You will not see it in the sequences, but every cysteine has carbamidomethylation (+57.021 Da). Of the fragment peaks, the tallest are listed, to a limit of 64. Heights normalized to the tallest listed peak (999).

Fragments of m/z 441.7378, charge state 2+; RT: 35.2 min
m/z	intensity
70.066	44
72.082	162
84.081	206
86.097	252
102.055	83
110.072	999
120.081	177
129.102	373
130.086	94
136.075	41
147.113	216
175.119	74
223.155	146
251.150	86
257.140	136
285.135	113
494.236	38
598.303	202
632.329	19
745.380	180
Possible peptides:
* HIENIEK (confidence 90%)
PTMs: none
Monoisotopic mass: 881.4607 Da
Error: +0.4 ppm
Explained intensity: 69%
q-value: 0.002
From protein: LysR family transcriptional regulator (C1S65_00045, A0AAD0L506)
Residues: 36-42
Precursor neutral mass: 881.461 Da
Order not shown by the fragments: H1-I2, E3-N4, I5-E6
Peaks accounted for:
y1: 147.113
y5: 632.329
b2: 251.150
b4: 494.236
y1-18: 129.102
y1-17: 130.086
a2: 223.155
immonium K-17: 84.081
immonium L/I: 86.097
immonium E: 102.055
immonium H: 110.072

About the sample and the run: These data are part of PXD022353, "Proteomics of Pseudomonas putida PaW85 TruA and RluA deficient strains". Source species: Pseudomonas putida KT2440. Digestion of the proteins employed trypsin. The instrument in this experiment was LTQ Orbitrap XL.